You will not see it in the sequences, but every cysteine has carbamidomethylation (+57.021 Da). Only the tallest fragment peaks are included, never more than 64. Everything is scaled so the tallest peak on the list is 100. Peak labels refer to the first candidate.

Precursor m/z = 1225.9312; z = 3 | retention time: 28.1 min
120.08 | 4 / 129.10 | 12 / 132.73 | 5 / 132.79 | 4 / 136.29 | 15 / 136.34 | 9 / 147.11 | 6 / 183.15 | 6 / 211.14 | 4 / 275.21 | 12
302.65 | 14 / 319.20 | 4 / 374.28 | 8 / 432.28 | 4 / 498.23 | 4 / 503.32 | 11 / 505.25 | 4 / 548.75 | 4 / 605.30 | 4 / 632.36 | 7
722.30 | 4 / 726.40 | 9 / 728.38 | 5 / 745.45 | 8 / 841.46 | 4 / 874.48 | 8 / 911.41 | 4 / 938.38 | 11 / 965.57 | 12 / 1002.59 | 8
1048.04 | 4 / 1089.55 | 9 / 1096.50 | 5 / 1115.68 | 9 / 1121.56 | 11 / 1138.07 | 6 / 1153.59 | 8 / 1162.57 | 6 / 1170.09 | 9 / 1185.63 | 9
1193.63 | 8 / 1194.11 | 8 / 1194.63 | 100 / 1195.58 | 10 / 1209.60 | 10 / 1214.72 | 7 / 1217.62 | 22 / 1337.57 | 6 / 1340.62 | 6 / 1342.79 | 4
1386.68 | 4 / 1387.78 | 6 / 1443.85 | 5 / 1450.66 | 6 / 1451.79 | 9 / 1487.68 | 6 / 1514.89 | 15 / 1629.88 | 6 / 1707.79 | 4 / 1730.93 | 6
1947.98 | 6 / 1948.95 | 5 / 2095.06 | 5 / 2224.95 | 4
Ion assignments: y1 (147.11), y3 (319.20), y4 (432.28), y9 (965.57), y13 (1451.79), y13^2 (726.40), y15^2 (841.46), b4 (498.23), b9 (911.41), b11 (1096.50), b11^2 (548.75), b12 (1209.60), b12^2 (605.30), b13 (1340.62), b14 (1487.68), b16 (1707.79), b21 (2224.95), y1-H2O (129.10), Imm-F (120.08)
Best candidate: RPEDIGAGDQGIMFGYATDETPELM(ox)PLSHVLATK (90%)
Calculated mass: 3674.7596 Da
Intensity explained: 21%
Bonds covered: 13 of 33
From protein: S-adenosylmethionine synthase (LOC100843457, I1HF18)
Measured neutral mass: 3674.772 Da
Order not shown by the fragments: R1-D4, I5-D9, Q10-G11, G15-Y16, A17-D19, E20-T21, P22-M25, P26-V30, A32-T33
Likely also present: LPM(ox)FGCTDATQVLKELEEVKK (2+, m/z 1226.63): b2 (211.14), y2 (275.21), y3 (374.28), y4 (503.32), b4 (505.25), y5 (632.36), b6 (722.30), y6 (745.45), y7 (874.48), b8 (938.38), y8 (1002.59), y12 (1443.85), y13 (1514.89)

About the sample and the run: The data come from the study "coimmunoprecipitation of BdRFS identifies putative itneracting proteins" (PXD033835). The sample comes from Brachypodium distachyon. Sample details: material: leaf; health: healthy; extract: co-immunoprecipitation eluate, in-gel trypsin digest. enzyme=trypsin. Fragmentation was carried out by HCD, with Q Exactive HF as the instrument.